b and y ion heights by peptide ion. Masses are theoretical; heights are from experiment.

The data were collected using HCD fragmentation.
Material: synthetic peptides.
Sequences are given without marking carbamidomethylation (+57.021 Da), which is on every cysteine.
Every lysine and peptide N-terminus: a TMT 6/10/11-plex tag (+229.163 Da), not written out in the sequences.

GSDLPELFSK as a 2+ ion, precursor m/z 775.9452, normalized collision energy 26
287.192 = 4 "b1"; 374.224 = 5 "b2"; 376.276 = 9 "y1"
463.308 = 14 "y2"; 489.251 = 100 "b3"; 602.335 = 42 "b4"
610.376 = 12 "y3"; 699.387 = 2 "b5"; 723.460 = 13 "y4"
828.430 = 14 "b6"; 852.503 = 2 "y5"; 941.514 = 10 "b7"
949.556 = 47 "y6"; 1062.640 = 64 "y7"; 1088.583 = 9 "b8"
1264.699 = 2 "y9"

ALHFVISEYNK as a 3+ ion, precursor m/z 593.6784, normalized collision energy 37
276.179 = 100 "b3^2+"; 301.207 = 9 "b1"; 349.713 = 86 "b4^2+"
376.276 = 22 "y1"; 399.247 = 29 "b5^2+"; 414.291 = 42 "b2"
455.789 = 4 "b6^2+"; 490.319 = 35 "y2"; 499.305 = 2 "b7^2+"
551.350 = 94 "b3"; 653.382 = 32 "y3"; 698.419 = 19 "b4"
782.425 = 14 "y4"; 797.487 = 8 "b5"; 869.457 = 42 "y5"
910.571 = 2 "b6"; 982.541 = 19 "y6"; 1081.609 = 3 "y7"

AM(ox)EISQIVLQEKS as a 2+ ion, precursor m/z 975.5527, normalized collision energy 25
301.207 = 18 "b1"; 448.243 = 7 "b2"; 463.308 = 46 "y2"
577.285 = 21 "b3"; 592.350 = 21 "y3"; 690.369 = 26 "b4"
720.409 = 30 "y4"; 777.401 = 10 "b5"; 833.493 = 32 "y5"
905.460 = 11 "b6"; 923.031 = 100 "b12^2+"; 932.561 = 36 "y6"
1018.544 = 27 "b7"; 1045.646 = 16 "y7"; 1117.612 = 22 "b8"
1230.697 = 11 "b9"; 1260.736 = 19 "y9"; 1373.820 = 8 "y10"
1487.798 = 8 "b11"

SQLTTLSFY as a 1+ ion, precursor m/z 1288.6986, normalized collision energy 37
317.202 = 37 "b1"; 329.150 = 1 "y2"; 445.261 = 100 "b2"
558.345 = 69 "b3"; 659.393 = 74 "b4"; 760.440 = 62 "b5"
873.524 = 24 "b6"; 960.556 = 18 "b7"; 1107.625 = 2 "b8"

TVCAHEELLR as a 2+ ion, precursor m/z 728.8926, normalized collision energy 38
175.119 = 60 "y1"; 288.203 = 11 "y2"; 331.218 = 41 "b1"
399.710 = 27 "b5^2+"; 401.287 = 32 "y3"; 430.286 = 14 "b2"
464.231 = 53 "b6^2+"; 528.753 = 100 "b7^2+"; 530.330 = 30 "y4"
585.295 = 32 "b8^2+"; 590.317 = 22 "b3"; 659.372 = 12 "y5"
661.354 = 32 "b4"; 796.431 = 17 "y6"; 798.413 = 14 "b5"
867.468 = 14 "y7"; 927.456 = 15 "b6"; 1027.499 = 20 "y8"
1056.498 = 12 "b7"; 1126.567 = 19 "y9"; 1169.582 = 9 "b8"

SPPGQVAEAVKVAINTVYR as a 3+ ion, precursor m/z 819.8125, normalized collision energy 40
175.119 = 50 "y1"; 317.202 = 100 "b1"; 338.182 = 11 "y2"
383.216 = 2 "y6^2+"; 414.255 = 7 "b2"; 437.251 = 6 "y3"
538.298 = 9 "y4"; 568.329 = 14 "b4"; 646.898 = 14 "y9^2+"
652.341 = 17 "y5"; 696.388 = 53 "b5"; 731.951 = 36 "y11^2+"
761.953 = 22 "b11^2+"; 765.425 = 18 "y6"; 795.456 = 16 "b6"
796.472 = 19 "y12^2+"; 811.488 = 13 "b12^2+"; 831.991 = 27 "y13^2+"
836.462 = 43 "y7"; 847.006 = 16 "b13^2+"; 866.493 = 13 "b7"
881.525 = 18 "y14^2+"; 903.548 = 9 "b14^2+"; 935.531 = 39 "y8"
945.554 = 9 "y15^2+"; 960.570 = 8 "b15^2+"; 974.065 = 26 "y16^2+"
995.536 = 12 "b8"; 1011.093 = 6 "b16^2+"; 1022.591 = 56 "y17^2+"
1066.573 = 10 "b9"; 1071.118 = 85 "y18^2+"; 1142.159 = 6 "b18^2+"
1165.641 = 7 "b10"; 1292.789 = 24 "y9"; 1391.857 = 12 "y10"
1462.894 = 15 "y11"; 1591.937 = 12 "y12"; 1662.974 = 13 "y13"
1762.042 = 4 "y14"

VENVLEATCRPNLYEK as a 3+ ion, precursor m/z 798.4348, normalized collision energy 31
329.239 = 47 "b1"; 376.276 = 100 "y1"; 458.281 = 26 "b2"
496.784 = 10 "y6^2+"; 505.318 = 23 "y2"; 572.324 = 26 "b3"
654.850 = 9 "y8^2+"; 668.382 = 26 "y3"; 671.393 = 32 "b4"
701.372 = 54 "b10^2+"; 740.893 = 87 "y10^2+"; 781.466 = 17 "y4"
784.477 = 46 "b5"; 805.414 = 26 "y11^2+"; 861.956 = 33 "y12^2+"
863.461 = 10 "b13^2+"; 895.509 = 12 "y5"; 911.490 = 19 "y13^2+"
913.519 = 53 "b6"; 968.512 = 54 "y14^2+"; 984.556 = 21 "b7"
992.561 = 67 "y6"; 1009.514 = 33 "b15^2+"; 1033.033 = 72 "y15^2+"
1085.604 = 15 "b8"

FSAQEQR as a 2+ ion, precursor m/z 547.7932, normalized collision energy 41
175.119 = 91 "y1"; 303.178 = 100 "y2"; 377.239 = 26 "b1"
432.220 = 9 "y3"; 464.271 = 42 "b2"; 535.308 = 61 "b3"
631.316 = 10 "y5"; 663.366 = 60 "b4"; 718.348 = 22 "y6"
792.409 = 39 "b5"

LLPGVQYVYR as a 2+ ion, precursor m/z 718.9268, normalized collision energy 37
175.119 = 46 "y1"; 338.182 = 7 "y2"; 343.254 = 93 "b1"
437.251 = 5 "y3"; 456.338 = 54 "b2"; 600.314 = 5 "y4"
610.413 = 19 "b4"; 728.373 = 5 "y5"; 827.441 = 2 "y6"
837.540 = 25 "b6"; 884.462 = 9 "y7"; 981.515 = 100 "y8"
1000.603 = 11 "b7"; 1094.599 = 35 "y9"; 1099.671 = 5 "b8"

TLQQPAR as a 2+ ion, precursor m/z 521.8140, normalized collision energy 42
175.119 = 100 "y1"; 331.218 = 42 "b1"; 343.209 = 30 "y3"
444.302 = 64 "b2"; 471.267 = 12 "y4"; 572.361 = 94 "b3"
599.326 = 15 "y5"; 700.419 = 77 "b4"; 712.410 = 26 "y6"
868.509 = 13 "b6"

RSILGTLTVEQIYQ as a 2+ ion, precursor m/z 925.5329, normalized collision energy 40
147.076 = 60 "y1"; 310.140 = 38 "y2"; 386.271 = 9 "b1"
473.303 = 3 "b2"; 485.816 = 39 "b7^2+"; 536.340 = 100 "b8^2+"
585.874 = 36 "b9^2+"; 586.387 = 16 "b3"; 650.395 = 76 "b10^2+"
699.471 = 5 "b4"; 714.425 = 30 "b11^2+"; 756.493 = 6 "b5"
857.541 = 13 "b6"; 970.625 = 11 "b7"; 1071.672 = 19 "b8"
1170.741 = 7 "b9"; 1299.783 = 33 "b10"; 1427.842 = 11 "b11"
1540.926 = 2 "b12"

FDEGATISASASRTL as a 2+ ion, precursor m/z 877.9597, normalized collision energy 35
132.102 = 1 "y1"; 233.150 = 13 "y2"; 377.239 = 32 "b1"
389.251 = 4 "y3"; 476.283 = 5 "y4"; 492.266 = 100 "b2"
547.320 = 7 "y5"; 621.308 = 32 "b3"; 634.352 = 9 "y6"
678.330 = 17 "b4"; 705.389 = 9 "y7"; 749.367 = 35 "b5"
761.889 = 29 "b13^2+"; 792.421 = 22 "y8"; 812.412 = 10 "b14^2+"
850.414 = 41 "b6"; 905.505 = 13 "y9"; 963.498 = 24 "b7"
1006.553 = 16 "y10"; 1050.531 = 16 "b8"; 1077.590 = 7 "y11"
1121.568 = 9 "b9"; 1134.611 = 35 "y12"; 1208.600 = 10 "b10"
1263.654 = 54 "y13"; 1279.637 = 4 "b11"; 1366.669 = 2 "b12"
1378.681 = 23 "y14"

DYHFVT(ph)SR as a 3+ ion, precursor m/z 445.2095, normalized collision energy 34
175.119 = 16 "y1"; 262.151 = 18 "y2"; 323.163 = 56 "b3^2+"
345.197 = 92 "b1"; 396.698 = 12 "b4^2+"; 446.232 = 14 "b5^2+"
508.260 = 100 "b2"; 645.319 = 41 "b3"; 689.302 = 1 "y5"
792.388 = 2 "b4"

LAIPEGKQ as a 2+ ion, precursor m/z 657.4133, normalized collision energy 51
343.254 = 100 "b1"; 414.291 = 84 "b2"; 504.334 = 3 "y2"
527.375 = 8 "b3"; 561.356 = 12 "y3"; 690.398 = 4 "y4"
787.451 = 11 "y5"